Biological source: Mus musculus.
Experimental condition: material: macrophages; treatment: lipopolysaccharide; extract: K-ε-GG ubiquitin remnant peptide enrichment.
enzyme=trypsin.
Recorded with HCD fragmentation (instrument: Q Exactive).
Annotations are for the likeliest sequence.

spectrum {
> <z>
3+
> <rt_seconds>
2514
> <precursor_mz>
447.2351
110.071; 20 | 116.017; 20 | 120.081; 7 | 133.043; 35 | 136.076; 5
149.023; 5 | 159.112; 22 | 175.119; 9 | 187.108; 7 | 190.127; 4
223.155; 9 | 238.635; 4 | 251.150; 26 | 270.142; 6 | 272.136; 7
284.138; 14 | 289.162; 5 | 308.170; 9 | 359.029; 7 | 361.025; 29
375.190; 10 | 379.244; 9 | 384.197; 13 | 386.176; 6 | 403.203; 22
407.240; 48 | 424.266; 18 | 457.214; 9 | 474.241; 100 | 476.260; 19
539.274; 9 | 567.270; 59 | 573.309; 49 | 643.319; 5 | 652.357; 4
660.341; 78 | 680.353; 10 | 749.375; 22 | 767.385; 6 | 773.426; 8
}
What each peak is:
m/z 175.119: y1
m/z 289.162: y2
m/z 403.203: y3
m/z 474.241: y4
m/z 573.309: y5
m/z 660.341: y6
m/z 773.426: y7
m/z 251.150: b2
m/z 308.170: b3
m/z 407.240: b4
m/z 567.270: b5
m/z 284.138: b5^2
m/z 680.353: b6
m/z 767.385: b7
m/z 384.197: b7^2
m/z 272.136: y2-17
m/z 386.176: y3-17
m/z 457.214: y4-17
m/z 643.319: y6-17
m/z 749.375: b7-18
m/z 375.190: b7-18^2
m/z 223.155: a2
m/z 379.244: a4
m/z 539.274: a5
m/z 652.357: a6
m/z 159.112: internal-SV-28
m/z 187.108: internal-SV
m/z 110.071: H immonium
m/z 133.043: C(cam) immonium
Candidate peptides:
#1 HIGVC[Carbamidomethyl]ISVANNR - 0.85
#2 HLGVC[Carbamidomethyl]ISVANNR - 0.10
PTMs: carbamidomethylation on C5
Calculated mass: 1338.6827 Da
Matched intensity: 83%
Cleavages seen: 10 of 11
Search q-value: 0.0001
Order taken from the database: H1-I2